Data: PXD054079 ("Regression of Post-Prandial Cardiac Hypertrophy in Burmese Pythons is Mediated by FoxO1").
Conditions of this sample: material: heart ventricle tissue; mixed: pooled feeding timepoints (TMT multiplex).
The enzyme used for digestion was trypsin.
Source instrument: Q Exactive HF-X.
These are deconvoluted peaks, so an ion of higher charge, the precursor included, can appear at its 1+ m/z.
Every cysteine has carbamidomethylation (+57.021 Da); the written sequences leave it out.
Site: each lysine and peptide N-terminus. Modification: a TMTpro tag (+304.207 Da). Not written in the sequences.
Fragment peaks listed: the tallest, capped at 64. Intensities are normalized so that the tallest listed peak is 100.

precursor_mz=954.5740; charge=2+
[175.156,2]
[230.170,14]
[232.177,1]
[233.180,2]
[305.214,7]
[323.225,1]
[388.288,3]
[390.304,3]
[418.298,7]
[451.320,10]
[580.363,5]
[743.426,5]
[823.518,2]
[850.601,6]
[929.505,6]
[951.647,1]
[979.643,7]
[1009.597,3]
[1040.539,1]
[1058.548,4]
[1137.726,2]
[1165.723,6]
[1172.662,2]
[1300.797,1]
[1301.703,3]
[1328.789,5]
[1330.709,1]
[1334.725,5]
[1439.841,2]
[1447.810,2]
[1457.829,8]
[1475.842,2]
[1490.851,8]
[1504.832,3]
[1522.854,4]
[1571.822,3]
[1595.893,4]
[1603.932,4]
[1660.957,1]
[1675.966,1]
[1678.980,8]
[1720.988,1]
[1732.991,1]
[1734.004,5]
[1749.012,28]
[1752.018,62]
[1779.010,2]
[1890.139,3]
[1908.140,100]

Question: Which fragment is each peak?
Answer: y1 451.320, y2 580.363, y3 743.426, y4 929.505, y5 1058.548, y6 1490.851, b1 418.298, b2 850.601, b3 979.643, b4 1165.723, b5 1328.789, b6 1457.829, y5-H2O 1040.539, a1 390.304, a3 951.647, a4 1137.726, a5 1300.797, p 1908.140, tag ion 305.214

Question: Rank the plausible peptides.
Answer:
* IKEWYEK (99%)

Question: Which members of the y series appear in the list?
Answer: y1, y2, y3, y4, y5 and y6.